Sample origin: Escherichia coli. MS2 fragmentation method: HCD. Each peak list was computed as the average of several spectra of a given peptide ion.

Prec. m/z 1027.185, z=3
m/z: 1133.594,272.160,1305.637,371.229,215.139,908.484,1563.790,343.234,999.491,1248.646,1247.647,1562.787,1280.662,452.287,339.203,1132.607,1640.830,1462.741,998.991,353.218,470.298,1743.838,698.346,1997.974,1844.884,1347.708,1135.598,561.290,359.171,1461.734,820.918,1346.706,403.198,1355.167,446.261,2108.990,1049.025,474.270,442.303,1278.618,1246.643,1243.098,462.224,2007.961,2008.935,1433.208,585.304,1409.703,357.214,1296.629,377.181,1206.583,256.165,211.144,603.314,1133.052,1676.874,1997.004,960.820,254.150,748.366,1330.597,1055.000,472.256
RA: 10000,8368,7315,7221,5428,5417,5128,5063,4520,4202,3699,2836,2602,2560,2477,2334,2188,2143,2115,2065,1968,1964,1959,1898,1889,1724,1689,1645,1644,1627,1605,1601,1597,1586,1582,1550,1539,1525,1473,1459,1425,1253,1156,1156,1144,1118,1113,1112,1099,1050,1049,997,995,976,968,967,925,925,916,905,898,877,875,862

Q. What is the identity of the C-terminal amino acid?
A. K, that is, lysine.

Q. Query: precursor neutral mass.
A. First m/z − 1.00728, then × 3: 3078.533 Da.

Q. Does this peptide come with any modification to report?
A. Negative.

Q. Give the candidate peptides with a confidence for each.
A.
- TIGVVPTFGVTYTGNYEFPQPLHDALDK 99%

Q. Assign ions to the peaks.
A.
ion	m/z
int PL	211.144
b(2)	215.139
b(3)-H2O	254.150
int GVV	256.165
b(3)	272.160
int QPL	339.203
a(4)	343.234
b(4)-H2O	353.218
y(3)-H2O	357.214
b(4)	371.229
int PTFG	403.198
a(5)	442.303
y(4)	446.261
b(5)-H2O	452.287
b(5)	470.298
y(5)	561.290
int PTFGVT	603.314
y(6)	698.346
y(8)	908.484
y(18) 2+	1055.000
y(20) 2+	1133.052
y(10)	1133.594
y(21) 2+	1206.583
y(11)	1280.662
y(23)-H2O 2+	1296.629
y(23) 2+	1305.637
y(24) 2+	1355.167
y(12)	1409.703
y(26) 2+	1433.208
y(15)	1743.838
y(16)	1844.884
y(17)	2007.961
y(17) isotope	2008.935
y(18)	2108.990

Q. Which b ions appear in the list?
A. b2, b3, b4 and b5.

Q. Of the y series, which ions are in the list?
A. y4, y5, y6, y8, y10, y11, y12, y15, y16, y17, y18, y20, y21, y23, y24 and y26.

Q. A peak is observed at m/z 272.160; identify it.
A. The ion observed at m/z 272.160 is b(3). It represents the first 3 residues (TIG), charge 1+.

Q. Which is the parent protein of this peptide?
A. Glutamate decarboxylase alpha (gadA, P69908), residues 202 to 229; it is shared, with other genes numbering 1.